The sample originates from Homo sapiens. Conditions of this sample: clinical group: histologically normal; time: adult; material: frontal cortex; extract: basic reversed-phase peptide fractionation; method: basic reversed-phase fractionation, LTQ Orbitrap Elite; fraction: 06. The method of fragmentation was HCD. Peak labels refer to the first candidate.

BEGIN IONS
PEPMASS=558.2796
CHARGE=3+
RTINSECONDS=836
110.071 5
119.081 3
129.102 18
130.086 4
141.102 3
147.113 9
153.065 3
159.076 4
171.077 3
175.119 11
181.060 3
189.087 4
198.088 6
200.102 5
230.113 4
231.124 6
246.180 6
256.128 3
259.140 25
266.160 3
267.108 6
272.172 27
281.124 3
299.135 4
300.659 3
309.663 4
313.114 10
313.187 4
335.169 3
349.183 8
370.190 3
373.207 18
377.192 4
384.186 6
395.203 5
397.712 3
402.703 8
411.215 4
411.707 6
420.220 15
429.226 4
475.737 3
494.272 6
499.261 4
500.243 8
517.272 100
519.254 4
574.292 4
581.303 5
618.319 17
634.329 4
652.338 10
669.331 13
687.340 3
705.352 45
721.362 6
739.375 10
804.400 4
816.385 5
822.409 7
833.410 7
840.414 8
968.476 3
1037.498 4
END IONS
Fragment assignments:
175.12,y1 +R
349.18,y3 +SS
420.22,y4 +A
517.27,y5 +P
259.14,y5++
618.32,y6 +T
309.66,y6++
705.35,y7 +S
833.41,y8 +Q
266.16,b2 +KH
395.20,b3 +E
494.27,b4 +V
581.30,b5 +S
652.34,b6 +A
739.38,b7 +S
370.19,b7++
840.41,b8 +T
968.48,b9 +Q
499.26,y5-H2O
500.24,y5-NH3
300.66,y6-H2O++
687.34,y7-H2O
816.39,y8-NH3
377.19,b3-H2O
634.33,b6-H2O
721.36,b7-H2O
822.41,b8-H2O
411.71,b8-H2O++
475.74,b9-H2O++
1037.50,b10-H2O
519.25,b10-H2O++
159.08,int. SA
171.08,int. ST-H2O
189.09,int. ST
230.11,int. TQ
256.13,int. PAS
267.11,int. HE
110.07,imm H
Assignment: KHEVSASTQSTPASSR
Confidence: 0.99
PTMs: none; Formula: C67H113N23O27; Monoisotopic mass: 1671.8176 Da; Matched intensity: 67%; Bonds covered: 13 of 15; Order taken from the database: K1-H2